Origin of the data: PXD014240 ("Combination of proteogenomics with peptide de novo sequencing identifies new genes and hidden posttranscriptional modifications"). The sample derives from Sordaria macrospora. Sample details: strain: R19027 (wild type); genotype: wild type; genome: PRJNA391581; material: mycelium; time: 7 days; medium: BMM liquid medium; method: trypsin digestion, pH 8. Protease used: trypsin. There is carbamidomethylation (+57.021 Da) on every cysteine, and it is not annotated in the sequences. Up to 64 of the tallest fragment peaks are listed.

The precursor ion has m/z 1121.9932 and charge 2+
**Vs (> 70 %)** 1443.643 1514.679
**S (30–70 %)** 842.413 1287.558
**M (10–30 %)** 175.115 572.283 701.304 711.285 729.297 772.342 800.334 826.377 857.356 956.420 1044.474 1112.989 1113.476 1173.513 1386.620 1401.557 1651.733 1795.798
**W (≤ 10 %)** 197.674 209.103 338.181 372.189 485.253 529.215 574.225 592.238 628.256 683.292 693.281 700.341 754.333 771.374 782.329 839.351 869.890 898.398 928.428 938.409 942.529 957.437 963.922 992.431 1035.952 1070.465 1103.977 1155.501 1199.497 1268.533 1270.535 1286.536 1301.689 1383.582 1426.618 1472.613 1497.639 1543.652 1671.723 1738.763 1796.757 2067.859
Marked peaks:
175.115,y(1)+ +R
338.181,y(2)+ +Y
485.253,y(3)+ +F
572.283,y(4)+ +S
700.341,y(5)+ +Q
771.374,y(6)+ +A
842.413,y(7)+ +A
957.437,y(8)+ +D
1044.474,y(9)+ +S
1173.513,y(10)+ +E
1287.558,y(11)+ +N
1386.620,y(12)+ +V
1443.643,y(13)+ +G
1514.679,y(14)+ +A
1651.733,y(15)+ +H
826.377,y(15)++
1738.763,y(16)+ +S
869.890,y(16)++
1795.798,y(17)+ +G
898.398,y(17)++
963.922,y(18)++ +M
992.431,y(19)++ +G
1035.952,y(20)++ +S
592.238,b(7)+
729.297,b(8)+ +H
800.334,b(9)+ +A
857.356,b(10)+ +G
956.420,b(11)+ +V
1070.465,b(12)+ +N
1199.497,b(13)+ +E
1286.536,b(14)+ +S
1401.557,b(15)+ +D
1472.613,b(16)+ +A
1543.652,b(17)+ +A
1671.723,b(18)+ +Q
1155.501,y(10)-H2O+
1270.535,y(11)-NH3+
1426.618,y(13)-NH3+
1497.639,y(14)-NH3+
574.225,b(7)-H2O+
711.285,b(8)-H2O+
782.329,b(9)-H2O+
839.351,b(10)-H2O+
938.409,b(11)-H2O+
1268.533,b(14)-H2O+
701.304,a(8)+
772.342,a(9)+
928.428,a(11)+
1112.989,precursor-H2O++
1113.476,precursor-NH3++
209.103,int. HA
Candidates, best first: {"ATSGMGSHAGVNESDAAQSFYR": "high"}
Precursor mass error: +0.4 ppm; Explained intensity: 94%; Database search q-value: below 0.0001; From protein: Nucleoporin NSP1 (SMACR_00627, A0A8S8ZWC7); Location: 652-673; Organism: Sordaria macrospora; Observed mass: 2241.972 Da